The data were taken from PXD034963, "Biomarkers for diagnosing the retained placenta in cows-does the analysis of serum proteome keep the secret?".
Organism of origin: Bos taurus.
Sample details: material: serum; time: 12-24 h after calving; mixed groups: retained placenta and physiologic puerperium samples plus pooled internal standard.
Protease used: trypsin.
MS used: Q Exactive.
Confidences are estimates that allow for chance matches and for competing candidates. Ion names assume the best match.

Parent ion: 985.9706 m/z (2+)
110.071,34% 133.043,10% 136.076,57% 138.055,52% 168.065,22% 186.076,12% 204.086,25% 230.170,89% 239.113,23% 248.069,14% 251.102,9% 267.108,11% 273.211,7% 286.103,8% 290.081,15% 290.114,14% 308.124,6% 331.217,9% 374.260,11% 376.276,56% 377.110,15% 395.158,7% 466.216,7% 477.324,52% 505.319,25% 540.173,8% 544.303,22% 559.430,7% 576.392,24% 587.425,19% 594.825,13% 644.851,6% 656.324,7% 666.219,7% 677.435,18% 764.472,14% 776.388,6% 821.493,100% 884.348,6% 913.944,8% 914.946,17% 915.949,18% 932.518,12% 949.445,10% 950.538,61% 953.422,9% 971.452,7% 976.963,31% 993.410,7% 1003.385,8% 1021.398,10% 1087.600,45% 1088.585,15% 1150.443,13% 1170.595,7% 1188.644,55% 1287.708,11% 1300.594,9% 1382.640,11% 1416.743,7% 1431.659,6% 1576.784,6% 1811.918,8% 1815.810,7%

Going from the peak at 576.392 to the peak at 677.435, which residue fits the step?
The peaks are 101.043 apart, matching threonine (T) with residue mass 101.048.

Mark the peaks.
376.276 -> y1, 477.324 -> y2, 576.392 -> y3, 677.435 -> y4, 764.472 -> y5, 821.493 -> y6, 950.538 -> y7, 1087.600 -> y8, 544.303 -> y8++, 1188.644 -> y9, 594.825 -> y9++, 1287.708 -> y10, 1416.743 -> y11, 1576.784 -> y12, 913.944 -> y14++, 308.124 -> b3, 395.158 -> b4, 884.348 -> b8, 1021.398 -> b9, 1150.443 -> b10, 932.518 -> y7-H2O, 290.114 -> b3-H2O, 666.219 -> b6-H2O, 1003.385 -> b9-H2O, 993.410 -> a9, 976.963 -> p-H2O++, 239.113 -> int. TH, 248.069 -> int. SC[Carbamidomethyl], 251.102 -> int. SY, 267.108 -> int. HE, 290.081 -> int. C[Carbamidomethyl]E, 377.110 -> int. SC[Carbamidomethyl]E, 540.173 -> int. YSC[Carbamidomethyl]E, 110.071 -> imm(H), 133.043 -> imm(C(cam)), 136.076 -> imm(Y), 230.170 -> whole tag

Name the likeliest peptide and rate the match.
- GSYSC[Carbamidomethyl]EVTHEGSTVTK[TMT6plex] (firm, 99%)

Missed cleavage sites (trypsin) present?
Zero.

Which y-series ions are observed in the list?
y1, y2, y3, y4, y5, y6, y7, y8, y9, y10, y11, y12 and y14.

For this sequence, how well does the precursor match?
Compared with the calculated m/z (985.9700), the error amounts to +0.6 ppm.